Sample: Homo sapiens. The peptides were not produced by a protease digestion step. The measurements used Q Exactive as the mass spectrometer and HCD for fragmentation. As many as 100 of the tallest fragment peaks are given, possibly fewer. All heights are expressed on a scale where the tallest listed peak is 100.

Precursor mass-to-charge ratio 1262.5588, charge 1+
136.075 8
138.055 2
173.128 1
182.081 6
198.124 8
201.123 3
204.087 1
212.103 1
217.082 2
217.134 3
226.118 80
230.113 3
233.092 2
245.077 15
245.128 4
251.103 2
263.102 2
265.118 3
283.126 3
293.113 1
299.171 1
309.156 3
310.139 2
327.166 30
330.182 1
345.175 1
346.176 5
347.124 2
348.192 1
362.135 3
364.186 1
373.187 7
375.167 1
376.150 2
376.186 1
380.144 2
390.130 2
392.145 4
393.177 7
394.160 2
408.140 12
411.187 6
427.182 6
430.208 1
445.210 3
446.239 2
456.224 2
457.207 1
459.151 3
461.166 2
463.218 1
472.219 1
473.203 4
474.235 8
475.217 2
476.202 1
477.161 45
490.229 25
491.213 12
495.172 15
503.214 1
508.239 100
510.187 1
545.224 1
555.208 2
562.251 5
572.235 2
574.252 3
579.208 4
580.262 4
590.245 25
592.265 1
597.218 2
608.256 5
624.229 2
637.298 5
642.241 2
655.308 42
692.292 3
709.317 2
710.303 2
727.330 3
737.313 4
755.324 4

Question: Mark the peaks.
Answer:
182.081 → y1 +Y
283.126 → y2 +T
411.187 → y3 +Q
508.239 → y4 +P
655.308 → y5 +F
245.077 → b2 +DE
408.140 → b3 +Y
495.172 → b4 +S
608.256 → b5 +I
755.324 → b6 +F
265.118 → y2-H2O
393.177 → y3-H2O
490.229 → y4-H2O
637.298 → y5-H2O
590.245 → b5-H2O
737.313 → b6-H2O
217.082 → a2
380.144 → a3
580.262 → a5
727.330 → a6
173.128 → SI-CO internal
198.124 → PQ-CO internal
201.123 → SI internal
212.103 → QT-H2O internal
217.134 → FP-CO internal
226.118 → PQ internal
230.113 → QT internal
233.092 → YS-H2O internal
245.128 → FP internal
251.103 → YS internal
293.113 → EY internal
309.156 → PQT-H2O internal
327.166 → PQT internal
330.182 → SIF-H2O internal
346.176 → YSI-H2O internal
348.192 → SIF internal
364.186 → YSI internal
373.187 → FPQ internal
474.235 → FPQT internal
136.075 → immonium Y

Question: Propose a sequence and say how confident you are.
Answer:
* DEYSIFPQTY, very strong, 99%

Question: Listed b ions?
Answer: b2, b3, b4, b5 and b6.

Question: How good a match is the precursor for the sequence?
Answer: Calculation gives m/z 1262.5576, hence an error of +1.0 ppm.